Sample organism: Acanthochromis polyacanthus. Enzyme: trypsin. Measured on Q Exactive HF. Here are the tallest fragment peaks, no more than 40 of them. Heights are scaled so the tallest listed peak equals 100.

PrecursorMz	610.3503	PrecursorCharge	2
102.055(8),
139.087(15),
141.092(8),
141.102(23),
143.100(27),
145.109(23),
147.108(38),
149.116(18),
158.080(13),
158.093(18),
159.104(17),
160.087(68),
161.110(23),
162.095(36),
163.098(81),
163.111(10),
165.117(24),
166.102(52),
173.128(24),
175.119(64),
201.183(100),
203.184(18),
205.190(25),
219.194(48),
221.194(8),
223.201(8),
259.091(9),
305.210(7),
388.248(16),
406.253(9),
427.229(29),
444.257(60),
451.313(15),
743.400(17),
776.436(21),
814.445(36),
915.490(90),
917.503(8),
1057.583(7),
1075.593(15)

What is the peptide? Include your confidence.
[+304.2054]-TAGLEPTAR
Match confidence: high, 99%

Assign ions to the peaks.
175.12 y1+; 444.26 y4+; 743.40 y7+; 814.45 y8+; 406.25 b1+; 776.44 b5+; 158.09 y1-NH3+; 427.23 y4-NH3+; 102.06 immonium E; 305.21 cleaved tag

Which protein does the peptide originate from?
Contactin 2 (A0A3Q1F0D3), residues 696 to 704.

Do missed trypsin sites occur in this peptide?
Missed sites: 0.

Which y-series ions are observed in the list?
y1, y4, y7 and y8.